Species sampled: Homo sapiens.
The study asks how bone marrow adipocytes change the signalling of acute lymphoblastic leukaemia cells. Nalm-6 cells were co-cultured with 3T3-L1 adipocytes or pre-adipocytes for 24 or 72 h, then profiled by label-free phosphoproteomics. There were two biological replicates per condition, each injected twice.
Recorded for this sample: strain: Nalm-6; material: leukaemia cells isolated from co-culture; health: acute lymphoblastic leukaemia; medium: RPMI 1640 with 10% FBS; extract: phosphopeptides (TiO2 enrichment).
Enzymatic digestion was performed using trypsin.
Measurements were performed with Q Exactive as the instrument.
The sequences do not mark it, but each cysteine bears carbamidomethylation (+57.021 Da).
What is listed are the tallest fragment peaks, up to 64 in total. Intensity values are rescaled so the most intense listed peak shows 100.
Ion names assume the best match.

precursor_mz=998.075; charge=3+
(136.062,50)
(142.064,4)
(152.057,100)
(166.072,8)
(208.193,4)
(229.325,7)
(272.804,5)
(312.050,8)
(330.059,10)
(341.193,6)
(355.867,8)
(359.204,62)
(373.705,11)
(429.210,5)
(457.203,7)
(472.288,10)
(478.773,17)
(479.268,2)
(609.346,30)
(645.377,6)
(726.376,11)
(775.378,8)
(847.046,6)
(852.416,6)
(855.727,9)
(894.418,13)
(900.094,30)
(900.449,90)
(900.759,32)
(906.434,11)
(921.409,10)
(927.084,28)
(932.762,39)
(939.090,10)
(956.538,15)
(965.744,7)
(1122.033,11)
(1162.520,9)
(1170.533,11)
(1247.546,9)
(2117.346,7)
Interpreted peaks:
359.204,y3 +PSR
472.288,y4 +I
609.346,y5 +H
373.705,y6++ +H
956.538,y8 +PI
478.773,y8++
775.378,y13++
341.193,y3-H2O
726.376,y13-H3PO4++
1170.533,y21-H3PO4++
457.203,b6-H3PO4
Best hit: S(+79.97)GSGSVGNGSSRYS(+79.97)PSQNS(+79.97)PIHHIPSR [20%]; or SGS(+79.97)GSVGNGSSRYS(+79.97)PSQNS(+79.97)PIHHIPSR [15%]; or SGSGS(+79.97)VGNGSSRYS(+79.97)PSQNS(+79.97)PIHHIPSR [10%]
These differ only in where the modification sits.
Observed mass: 2991.203 Da